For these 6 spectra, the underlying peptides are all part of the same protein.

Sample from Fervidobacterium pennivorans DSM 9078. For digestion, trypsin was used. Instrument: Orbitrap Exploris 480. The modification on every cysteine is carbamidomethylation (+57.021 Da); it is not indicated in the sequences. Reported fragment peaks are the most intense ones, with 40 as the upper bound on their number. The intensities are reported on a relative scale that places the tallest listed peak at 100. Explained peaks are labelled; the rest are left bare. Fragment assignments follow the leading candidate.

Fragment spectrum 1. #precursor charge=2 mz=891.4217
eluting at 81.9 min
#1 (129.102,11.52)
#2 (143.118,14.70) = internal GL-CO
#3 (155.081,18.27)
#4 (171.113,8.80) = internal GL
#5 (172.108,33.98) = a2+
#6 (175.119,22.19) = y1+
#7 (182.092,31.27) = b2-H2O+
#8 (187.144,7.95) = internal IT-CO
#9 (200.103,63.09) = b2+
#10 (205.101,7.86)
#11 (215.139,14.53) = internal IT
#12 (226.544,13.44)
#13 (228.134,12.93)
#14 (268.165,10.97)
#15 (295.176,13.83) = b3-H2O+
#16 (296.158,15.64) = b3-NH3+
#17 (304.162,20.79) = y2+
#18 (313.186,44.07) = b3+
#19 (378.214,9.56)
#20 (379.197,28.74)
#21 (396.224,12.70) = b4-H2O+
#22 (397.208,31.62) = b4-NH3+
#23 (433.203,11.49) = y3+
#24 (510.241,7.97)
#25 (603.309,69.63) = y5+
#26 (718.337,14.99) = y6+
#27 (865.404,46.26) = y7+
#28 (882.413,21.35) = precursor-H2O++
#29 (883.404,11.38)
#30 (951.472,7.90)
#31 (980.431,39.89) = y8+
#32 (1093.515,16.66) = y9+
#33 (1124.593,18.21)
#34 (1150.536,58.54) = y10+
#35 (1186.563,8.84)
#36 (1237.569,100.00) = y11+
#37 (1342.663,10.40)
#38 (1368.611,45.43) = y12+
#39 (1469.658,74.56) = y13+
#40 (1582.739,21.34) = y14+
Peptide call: QAITMSGLDFN[Deamidated]GIEER
Match confidence: very strong

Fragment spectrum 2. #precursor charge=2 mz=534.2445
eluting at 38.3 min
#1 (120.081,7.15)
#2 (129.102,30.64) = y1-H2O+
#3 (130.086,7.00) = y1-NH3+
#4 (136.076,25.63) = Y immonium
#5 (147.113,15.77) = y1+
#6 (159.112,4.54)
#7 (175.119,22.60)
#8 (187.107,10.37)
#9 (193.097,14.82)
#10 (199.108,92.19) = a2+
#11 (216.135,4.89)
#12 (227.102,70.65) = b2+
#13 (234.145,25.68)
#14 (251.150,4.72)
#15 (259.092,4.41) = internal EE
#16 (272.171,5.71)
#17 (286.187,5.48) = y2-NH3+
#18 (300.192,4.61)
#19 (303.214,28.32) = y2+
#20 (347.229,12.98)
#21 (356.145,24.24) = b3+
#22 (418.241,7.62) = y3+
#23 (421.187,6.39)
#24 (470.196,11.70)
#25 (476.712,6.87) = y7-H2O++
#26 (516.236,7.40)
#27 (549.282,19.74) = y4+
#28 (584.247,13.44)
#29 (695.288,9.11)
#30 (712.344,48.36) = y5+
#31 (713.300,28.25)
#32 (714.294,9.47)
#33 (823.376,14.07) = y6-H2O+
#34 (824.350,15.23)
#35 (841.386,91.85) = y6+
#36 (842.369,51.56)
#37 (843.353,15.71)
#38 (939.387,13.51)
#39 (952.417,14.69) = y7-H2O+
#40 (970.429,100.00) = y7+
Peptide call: PEEYMDRK
Match confidence: very strong

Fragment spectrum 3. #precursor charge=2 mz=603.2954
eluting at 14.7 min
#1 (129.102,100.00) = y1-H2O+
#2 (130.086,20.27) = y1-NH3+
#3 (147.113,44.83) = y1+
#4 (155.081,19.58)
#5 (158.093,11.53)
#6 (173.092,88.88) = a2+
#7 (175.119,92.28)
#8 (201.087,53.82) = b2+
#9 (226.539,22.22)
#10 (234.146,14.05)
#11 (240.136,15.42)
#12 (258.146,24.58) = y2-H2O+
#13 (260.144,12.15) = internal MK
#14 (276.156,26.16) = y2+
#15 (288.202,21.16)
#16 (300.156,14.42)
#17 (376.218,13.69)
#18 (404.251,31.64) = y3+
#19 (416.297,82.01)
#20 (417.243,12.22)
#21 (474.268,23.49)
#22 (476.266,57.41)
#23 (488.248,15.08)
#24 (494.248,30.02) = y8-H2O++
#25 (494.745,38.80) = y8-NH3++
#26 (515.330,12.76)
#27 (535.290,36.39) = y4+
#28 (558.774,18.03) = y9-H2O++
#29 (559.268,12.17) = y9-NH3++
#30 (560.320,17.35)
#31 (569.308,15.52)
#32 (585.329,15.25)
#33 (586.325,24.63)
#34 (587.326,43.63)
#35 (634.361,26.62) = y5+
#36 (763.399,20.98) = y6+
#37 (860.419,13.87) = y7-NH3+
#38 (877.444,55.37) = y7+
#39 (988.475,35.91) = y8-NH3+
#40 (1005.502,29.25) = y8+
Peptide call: AEQNEVMKEK
Match confidence: very strong

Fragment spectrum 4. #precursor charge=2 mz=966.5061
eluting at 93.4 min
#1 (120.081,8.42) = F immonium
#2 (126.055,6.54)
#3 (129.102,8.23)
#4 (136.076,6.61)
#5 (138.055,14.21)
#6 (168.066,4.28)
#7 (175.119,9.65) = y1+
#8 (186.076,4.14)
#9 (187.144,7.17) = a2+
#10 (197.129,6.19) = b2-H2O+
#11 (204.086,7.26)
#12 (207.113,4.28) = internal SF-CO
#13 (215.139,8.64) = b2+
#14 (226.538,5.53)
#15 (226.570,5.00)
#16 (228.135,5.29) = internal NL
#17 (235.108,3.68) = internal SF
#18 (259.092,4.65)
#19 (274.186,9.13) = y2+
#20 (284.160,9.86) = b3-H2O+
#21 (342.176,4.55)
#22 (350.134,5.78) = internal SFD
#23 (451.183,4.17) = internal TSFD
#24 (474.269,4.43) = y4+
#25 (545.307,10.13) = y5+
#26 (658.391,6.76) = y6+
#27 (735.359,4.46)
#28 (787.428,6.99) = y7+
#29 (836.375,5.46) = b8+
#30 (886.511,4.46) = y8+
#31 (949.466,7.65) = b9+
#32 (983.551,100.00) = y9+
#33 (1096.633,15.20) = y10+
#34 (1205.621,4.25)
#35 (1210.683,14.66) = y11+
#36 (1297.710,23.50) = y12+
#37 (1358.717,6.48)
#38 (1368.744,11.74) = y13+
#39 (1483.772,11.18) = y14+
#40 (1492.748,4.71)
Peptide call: ITSFDASNLPVQ[Deamidated]IAAEVR
Match confidence: very strong

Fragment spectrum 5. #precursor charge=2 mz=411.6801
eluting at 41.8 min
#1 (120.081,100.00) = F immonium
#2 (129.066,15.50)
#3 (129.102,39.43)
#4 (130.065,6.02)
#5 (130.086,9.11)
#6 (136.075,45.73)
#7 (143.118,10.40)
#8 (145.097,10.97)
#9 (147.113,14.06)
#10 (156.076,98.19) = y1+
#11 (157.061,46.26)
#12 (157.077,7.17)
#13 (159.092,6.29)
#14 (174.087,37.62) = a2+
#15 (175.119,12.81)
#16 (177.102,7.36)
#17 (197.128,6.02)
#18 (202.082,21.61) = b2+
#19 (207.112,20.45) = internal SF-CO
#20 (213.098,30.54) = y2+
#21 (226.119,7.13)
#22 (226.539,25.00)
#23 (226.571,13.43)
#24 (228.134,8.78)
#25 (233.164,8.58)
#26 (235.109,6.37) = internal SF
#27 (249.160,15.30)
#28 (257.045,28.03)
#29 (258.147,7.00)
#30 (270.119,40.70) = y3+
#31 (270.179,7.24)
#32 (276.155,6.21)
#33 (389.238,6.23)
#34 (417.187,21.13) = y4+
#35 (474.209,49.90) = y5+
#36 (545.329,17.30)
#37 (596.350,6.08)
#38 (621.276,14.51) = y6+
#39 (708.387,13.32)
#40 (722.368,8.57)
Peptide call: NSFGFGGH
Match confidence: very strong

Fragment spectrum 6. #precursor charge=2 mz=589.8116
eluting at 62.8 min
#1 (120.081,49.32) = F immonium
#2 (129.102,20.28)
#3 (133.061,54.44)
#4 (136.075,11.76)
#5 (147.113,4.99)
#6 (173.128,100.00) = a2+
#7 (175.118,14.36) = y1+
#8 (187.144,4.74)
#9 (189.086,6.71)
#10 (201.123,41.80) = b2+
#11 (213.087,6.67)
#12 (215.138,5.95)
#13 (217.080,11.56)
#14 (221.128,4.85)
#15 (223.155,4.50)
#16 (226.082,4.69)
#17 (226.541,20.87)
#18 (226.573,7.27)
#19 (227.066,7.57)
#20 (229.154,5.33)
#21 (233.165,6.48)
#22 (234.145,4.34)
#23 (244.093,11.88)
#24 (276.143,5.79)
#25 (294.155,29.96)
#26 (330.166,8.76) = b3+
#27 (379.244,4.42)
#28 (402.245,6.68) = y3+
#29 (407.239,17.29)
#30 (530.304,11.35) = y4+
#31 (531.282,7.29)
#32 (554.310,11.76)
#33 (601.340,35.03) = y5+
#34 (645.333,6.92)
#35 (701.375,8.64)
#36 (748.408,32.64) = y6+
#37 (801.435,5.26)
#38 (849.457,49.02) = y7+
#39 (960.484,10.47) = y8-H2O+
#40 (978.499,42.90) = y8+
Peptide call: SLETFAQNLR
Match confidence: very strong

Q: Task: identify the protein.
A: 3-oxoacyl-[acyl-carrier-protein] synthase 2 (Ferpe_0891, H9UBW0).

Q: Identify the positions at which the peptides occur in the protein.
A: SLETFAQNLR (19-28), ITSFDASNLPVQIAAEVR (37-54), PEEYMDRK (58-65), QAITMSGLDFNGIEER (83-98), AEQNEVMKEK (114-123), NSFGFGGH (394-401).

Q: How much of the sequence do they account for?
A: The peptides cover 70 of the 411 residues, i.e. 17%.